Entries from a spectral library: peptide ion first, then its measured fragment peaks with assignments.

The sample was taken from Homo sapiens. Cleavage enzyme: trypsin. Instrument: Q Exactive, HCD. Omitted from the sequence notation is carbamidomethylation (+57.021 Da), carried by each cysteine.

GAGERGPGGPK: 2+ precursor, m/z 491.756
101.071=172 <a2>
101.107=51 <imm K>
102.055=50 <imm E>
110.071=215
112.087=51 <imm R-NH3>
129.065=132 <b2>
129.102=509 <y1-H2O>
130.086=149 <y1-NH3>
143.117=171
147.113=263 <y1>
158.092=54 <a3>
175.086=147
175.119=712
187.071=55 <int(GE)>
201.098=54
209.461=97
221.102=51
226.118=38
226.154=187 <y2-H2O>
244.165=457 <y2>
248.113=42
249.098=281
275.207=48
289.128=156
300.097=44
301.186=143 <y3>
303.882=39
305.161=35
317.124=118
334.695=44 <y7^2>
342.148=112
347.181=41
348.166=95
352.132=40
358.207=36 <y4>
360.165=50
377.192=44
419.213=41 <y9-NH3^2>
427.727=206 <y9^2>
448.228=94
455.261=45 <y5>
456.199=50
457.180=138
459.183=271
463.244=122 <y10^2>
471.229=43 <b5>
473.221=113
473.256=254
474.206=409
482.749=111 <precursor-H2O^2>
483.243=125 <precursor-NH3^2>
512.281=183 <y6>
528.251=39 <b6>
615.383=49
651.355=53 <y7-NH3>
654.328=44 <a8>
668.381=99 <y7>
682.322=208 <b8>
711.349=142 <a9>
739.275=42
739.345=1000 <b9>
837.417=59 <y9-NH3>
854.443=231 <y9>
855.434=42
Estimated confidence: confident, 99%